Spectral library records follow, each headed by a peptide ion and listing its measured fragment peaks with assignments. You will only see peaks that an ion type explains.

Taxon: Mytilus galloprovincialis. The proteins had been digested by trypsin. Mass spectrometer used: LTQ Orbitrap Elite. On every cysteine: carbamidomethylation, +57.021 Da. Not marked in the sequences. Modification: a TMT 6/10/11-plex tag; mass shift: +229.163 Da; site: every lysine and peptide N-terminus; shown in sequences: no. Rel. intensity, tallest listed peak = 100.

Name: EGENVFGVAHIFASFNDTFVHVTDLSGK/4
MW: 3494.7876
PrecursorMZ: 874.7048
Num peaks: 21
110.069 32 H immonium
120.081 30 F immonium
209.139 11 int. VH-CO
230.169 11 cleaved tag
237.134 11 int. VH
376.274 6 y1
433.296 9 y2
453.207 8 int. HVTD
520.327 17 y3
633.413 25 y4
659.322 26 b4
748.433 11 y5
758.388 37 b5
849.487 73 y6
905.455 9 b6
948.550 33 y7
962.477 81 b7
1061.542 70 b8
1085.614 51 y8
1132.584 100 b9
1269.646 11 b10
P(correct): 99%

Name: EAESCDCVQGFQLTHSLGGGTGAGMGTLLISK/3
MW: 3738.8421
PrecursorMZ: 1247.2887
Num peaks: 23
110.071 50 H immonium
230.170 58 cleaved tag
359.212 31 b1
463.306 52 y2
531.296 24 a3
559.290 30 b3
576.390 31 y3
646.323 14 b4
802.557 21 y5
921.382 63 b6
960.621 29 y7
1081.409 83 b7
1148.686 60 y9
1152.477 39 a8
1180.484 75 b8
1308.546 52 b9
1365.545 75 b10
1484.621 38 a11
1512.609 52 b11
1548.854 46 y15
1640.671 100 b12
1661.945 35 y16
1748.969 31 y17
P(correct): 99%

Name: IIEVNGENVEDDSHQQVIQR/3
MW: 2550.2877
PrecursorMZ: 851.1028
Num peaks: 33
102.055 12 E immonium
110.071 32 H immonium
175.119 11 y1
214.118 6 int. VN
230.170 21 cleaved tag
286.151 7 y2-NH3
301.114 7 int. NGE
303.177 10 y2
315.259 13 a1
343.255 26 b1
416.261 9 y3
456.339 31 b2
515.329 5 y4
557.386 11 a3
585.381 100 b3
643.389 35 y5
684.451 62 b4
754.423 10 y6-NH3
771.448 62 y6
798.493 29 b5
855.514 44 b6
908.506 23 y7
956.562 17 a7
967.532 9 b7-NH3
984.553 44 b7
995.541 45 y8
1098.604 44 b8
1110.567 38 y9
1197.672 9 b9
1225.594 53 y10
1336.614 15 y11-H2O
1354.634 74 y11
1436.679 8 y12-NH3
P(correct): 99%

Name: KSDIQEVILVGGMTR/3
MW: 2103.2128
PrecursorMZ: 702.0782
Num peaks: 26
158.093 9 y1-NH3
175.119 28 y1
214.120 7 int. VGG
230.170 40 cleaved tag
258.110 8 int. QE
259.141 12 y2-NH3
464.230 8 y4
521.251 42 y5
580.340 9 b6^2
620.319 62 y6
733.404 88 y7
789.488 39 b3
846.488 100 y8
902.572 14 b4
945.557 52 y9
1030.636 12 b5
1074.597 61 y10
1131.677 6 a6
1159.671 22 b6
1185.634 7 y11-NH3
1202.654 36 y11
1258.740 31 b7
1315.738 42 y12
1371.833 9 b8
1430.761 7 y13
1517.788 27 y14
P(correct): 99%